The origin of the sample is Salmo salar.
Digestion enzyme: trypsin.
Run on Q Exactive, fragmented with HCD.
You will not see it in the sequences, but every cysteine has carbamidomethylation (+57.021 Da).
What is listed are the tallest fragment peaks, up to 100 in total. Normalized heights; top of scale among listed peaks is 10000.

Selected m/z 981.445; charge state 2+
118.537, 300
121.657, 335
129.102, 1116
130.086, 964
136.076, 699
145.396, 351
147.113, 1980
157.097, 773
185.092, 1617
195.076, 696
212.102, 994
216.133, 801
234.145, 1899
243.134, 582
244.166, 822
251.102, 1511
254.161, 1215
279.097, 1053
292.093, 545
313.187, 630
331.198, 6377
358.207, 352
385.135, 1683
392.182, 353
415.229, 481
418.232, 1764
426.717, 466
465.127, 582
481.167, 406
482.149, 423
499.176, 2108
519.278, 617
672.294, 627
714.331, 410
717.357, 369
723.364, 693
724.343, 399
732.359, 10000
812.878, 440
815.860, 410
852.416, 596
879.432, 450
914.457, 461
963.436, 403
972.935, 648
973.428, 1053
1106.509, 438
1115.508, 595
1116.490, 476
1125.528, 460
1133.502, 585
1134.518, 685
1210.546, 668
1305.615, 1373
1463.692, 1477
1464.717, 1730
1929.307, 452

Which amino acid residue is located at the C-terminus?
Residue: lysine (K).

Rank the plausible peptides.
NPDGDPRPWCFTTSPSK (confidence 99%)

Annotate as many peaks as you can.
129.102: y1-H2O; 130.086: y1-NH3; 147.113: y1; 157.097: int. SP-CO; 185.092: int. SP; 195.076: b2-NH3; 212.102: b2; 216.133: y2-H2O; 234.145: y2; 254.161: int. PR; 313.187: y3-H2O; 331.198: y3; 385.135: int. PDGD; 418.232: y4; 481.167: b5-H2O; 482.149: b5-NH3; 499.176: b5; 519.278: y5; 732.359: y12(2+); 972.935: precursor-NH3(2+); 973.428: precursor-NH3(2+) M+1; 1210.546: y10; 1463.692: y12

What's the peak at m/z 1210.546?
The ion y10 gives the peak at m/z 1210.546; it corresponds to the last 10 residues (PWCFTTSPSK), charge 1+.

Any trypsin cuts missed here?
None present.